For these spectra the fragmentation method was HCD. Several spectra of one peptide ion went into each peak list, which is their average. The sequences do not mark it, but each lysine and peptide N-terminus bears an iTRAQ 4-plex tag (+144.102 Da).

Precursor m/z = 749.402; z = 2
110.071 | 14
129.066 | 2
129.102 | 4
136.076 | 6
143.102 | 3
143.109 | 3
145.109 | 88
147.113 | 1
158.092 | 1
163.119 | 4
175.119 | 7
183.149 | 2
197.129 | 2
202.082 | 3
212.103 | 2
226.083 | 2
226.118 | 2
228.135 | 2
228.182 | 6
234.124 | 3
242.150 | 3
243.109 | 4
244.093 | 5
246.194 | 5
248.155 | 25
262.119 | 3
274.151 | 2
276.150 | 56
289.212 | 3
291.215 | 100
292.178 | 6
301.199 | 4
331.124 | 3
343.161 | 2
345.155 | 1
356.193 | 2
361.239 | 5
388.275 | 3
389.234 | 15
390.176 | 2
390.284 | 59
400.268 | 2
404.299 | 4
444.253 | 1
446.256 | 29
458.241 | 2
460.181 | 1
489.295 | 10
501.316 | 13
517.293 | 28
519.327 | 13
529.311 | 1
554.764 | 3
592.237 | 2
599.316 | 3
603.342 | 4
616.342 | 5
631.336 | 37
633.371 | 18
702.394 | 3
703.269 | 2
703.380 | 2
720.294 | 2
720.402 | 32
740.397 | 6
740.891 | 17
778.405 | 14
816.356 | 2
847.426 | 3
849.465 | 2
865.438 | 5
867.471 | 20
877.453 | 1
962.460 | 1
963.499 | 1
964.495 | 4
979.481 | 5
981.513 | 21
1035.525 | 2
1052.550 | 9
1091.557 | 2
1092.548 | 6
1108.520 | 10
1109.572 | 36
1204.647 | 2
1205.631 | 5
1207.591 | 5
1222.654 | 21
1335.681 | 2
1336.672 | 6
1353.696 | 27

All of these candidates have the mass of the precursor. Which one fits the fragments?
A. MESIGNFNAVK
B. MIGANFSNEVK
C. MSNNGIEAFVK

B fits best.

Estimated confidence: 99%
Peak annotations:
291.215: y1
390.284: y2
519.327: y3
633.371: y4
720.402: y5
867.471: y6
981.513: y7
1052.550: y8
1109.572: y9
1222.654: y10
276.150: b1
389.234: b2
446.256: b3
517.293: b4
631.336: b5
778.405: b6
865.438: b7
979.481: b8
1108.520: b9
1207.591: b10
501.316: y3-H2O
616.342: y4-NH3
702.394: y5-H2O
703.380: y5-NH3
849.465: y6-H2O
963.499: y7-H2O
964.495: y7-NH3
1035.525: y8-NH3
1091.557: y9-H2O
1092.548: y9-NH3
1204.647: y10-H2O
1205.631: y10-NH3
847.426: b7-H2O
962.460: b8-NH3
248.155: a1
361.239: a2
489.295: a4
603.342: a5
740.397: precursor-H2O++
740.891: precursor-NH3++
129.066: int GA
202.082: int SN
226.083: int NE-H2O
234.124: int NF-CO
242.150: int IGA
243.109: int GAN
244.093: int NE
262.119: int NF
331.124: int SNE
343.161: int NEV
356.193: int IGAN
390.176: int GANF
145.109: cleaved tag